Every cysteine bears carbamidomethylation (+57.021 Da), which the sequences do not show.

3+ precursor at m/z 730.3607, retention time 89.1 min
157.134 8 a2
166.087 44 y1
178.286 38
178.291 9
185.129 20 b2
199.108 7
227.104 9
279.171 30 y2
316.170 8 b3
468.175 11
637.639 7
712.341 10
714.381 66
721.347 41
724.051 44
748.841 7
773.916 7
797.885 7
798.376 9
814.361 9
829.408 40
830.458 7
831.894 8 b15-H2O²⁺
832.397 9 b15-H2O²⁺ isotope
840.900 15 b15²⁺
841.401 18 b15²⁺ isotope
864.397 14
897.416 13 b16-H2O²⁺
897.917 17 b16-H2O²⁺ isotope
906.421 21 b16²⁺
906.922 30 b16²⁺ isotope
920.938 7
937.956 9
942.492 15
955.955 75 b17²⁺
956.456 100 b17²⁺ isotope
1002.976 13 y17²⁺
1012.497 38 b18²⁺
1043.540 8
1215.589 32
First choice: LAMLDMFPHTGHLESMVLF
Posterior probability: 90%
Chemical formula: C100H153N23O26S3; Calculated mass: 2188.0519 Da; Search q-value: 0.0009; Protein's organism: Escherichia coli; Order not fixed by the main ion series: L1-A2, L4-S15

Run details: The sample was prepared from Escherichia coli. The sample: fraction: peptide SEC fraction 7. Enzyme: trypsin. Mass spectrometer Orbitrap Fusion Lumos, fragmentation HCD.